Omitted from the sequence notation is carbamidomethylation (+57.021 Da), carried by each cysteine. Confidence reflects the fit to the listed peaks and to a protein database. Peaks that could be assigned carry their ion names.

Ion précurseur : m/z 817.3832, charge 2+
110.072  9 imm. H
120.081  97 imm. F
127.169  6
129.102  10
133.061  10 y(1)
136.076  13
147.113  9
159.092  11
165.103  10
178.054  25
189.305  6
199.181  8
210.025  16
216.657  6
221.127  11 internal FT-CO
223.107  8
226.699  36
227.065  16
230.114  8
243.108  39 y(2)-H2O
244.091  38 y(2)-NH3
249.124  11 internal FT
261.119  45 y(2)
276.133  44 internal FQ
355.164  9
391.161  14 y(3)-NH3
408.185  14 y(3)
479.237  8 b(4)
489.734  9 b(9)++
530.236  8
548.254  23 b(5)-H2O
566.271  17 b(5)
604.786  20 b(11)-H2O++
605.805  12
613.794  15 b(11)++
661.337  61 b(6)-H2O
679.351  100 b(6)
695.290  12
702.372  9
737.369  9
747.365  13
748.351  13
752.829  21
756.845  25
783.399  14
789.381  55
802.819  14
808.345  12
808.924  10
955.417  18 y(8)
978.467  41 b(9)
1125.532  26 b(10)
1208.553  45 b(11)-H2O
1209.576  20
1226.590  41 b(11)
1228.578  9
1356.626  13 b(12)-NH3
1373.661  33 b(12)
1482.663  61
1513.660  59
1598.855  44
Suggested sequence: NLNHSLPSDFTFQN
ID confidence: firm
Modified residues: none | Molecular formula: C72H104N20O24 | Theoretical neutral mass: 1632.7532 Da | Precursor mass error: -0.8 ppm | Intensity explained: 57% | Backbone bonds with an ion: 8 of 13 | Precursor neutral mass: 1632.752 Da | Termini: one end was not made by the enzyme | Residues the ladder does not order: N1-H4, P7-D9

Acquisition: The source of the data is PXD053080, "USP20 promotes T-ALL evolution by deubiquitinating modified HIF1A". The sample under study is from Homo sapiens. Recorded for this sample: material: cell lysate immunoprecipitate; genotype: USP20-Flag overexpression; treatment: control IgG pull-down. enzyme=trypsin. MS used: Orbitrap Exploris 480. These are deconvoluted peaks, so an ion of higher charge, the precursor included, can appear at its 1+ m/z.